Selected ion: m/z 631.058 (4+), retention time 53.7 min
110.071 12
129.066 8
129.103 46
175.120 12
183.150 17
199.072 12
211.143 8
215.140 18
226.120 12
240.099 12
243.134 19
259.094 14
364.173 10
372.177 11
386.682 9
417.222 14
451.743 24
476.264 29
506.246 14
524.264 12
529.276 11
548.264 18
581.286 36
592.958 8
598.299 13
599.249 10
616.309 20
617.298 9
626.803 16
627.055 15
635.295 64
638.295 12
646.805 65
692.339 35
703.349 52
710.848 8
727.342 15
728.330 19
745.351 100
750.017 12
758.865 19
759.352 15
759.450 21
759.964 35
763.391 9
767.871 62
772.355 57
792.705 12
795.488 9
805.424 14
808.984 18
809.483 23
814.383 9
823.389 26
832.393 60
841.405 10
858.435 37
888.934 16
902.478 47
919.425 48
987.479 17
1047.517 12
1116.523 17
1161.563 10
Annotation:
- y1 +R, 175.12
- y3 +NQ, 417.22
- y4 +M, 548.26
- y5 +S, 635.30
- y6 +H, 772.36
- y6²⁺, 386.68
- y7 +F, 919.43
- y8 +K, 1047.52
- y8²⁺, 524.26
- y9 +N, 1161.56
- y9²⁺, 581.29
- y10²⁺ +M, 646.81
- y11²⁺ +L, 703.35
- y12²⁺ +E, 767.87
- y13²⁺ +E, 832.39
- y14²⁺ +L, 888.93
- y14³⁺, 592.96
- b5, 529.28
- b6 +S, 616.31
- b7 +E, 745.35
- b8 +L, 858.44
- b9 +E, 987.48
- b10 +E, 1116.52
- y10-NH3²⁺, 638.30
- y12-H2O²⁺, 758.87
- y12-NH3²⁺, 759.35
- y13-H2O²⁺, 823.39
- b6-H2O, 598.30
- b7-H2O, 727.34
- b7-NH3, 728.33
- b7-H2O²⁺, 364.17
- b8-NH3, 841.41
- p-NH3⁴⁺, 626.80
- internal EL-CO, 215.14
- internal EL, 243.13
- internal EE, 259.09
- internal ELE, 372.18
- imm. H, 110.07
- p-NH3⁴⁺ isotope, 627.06
Proposed peptide: KQQSGSELEELMNKFHSMNQR
Reliability: near certain
Bond coverage: 15 of 20
From protein: Epidermal growth factor receptor kinase substrate 8-like protein 2 (EPS8L2, Q9H6S3)
Location: 690-710
Organism: Homo sapiens
Neutral mass: 2520.203 Da
Stretches of unproven order: K1-G5, N19-Q20

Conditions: Species sampled: Homo sapiens. Fragmentation method: HCD.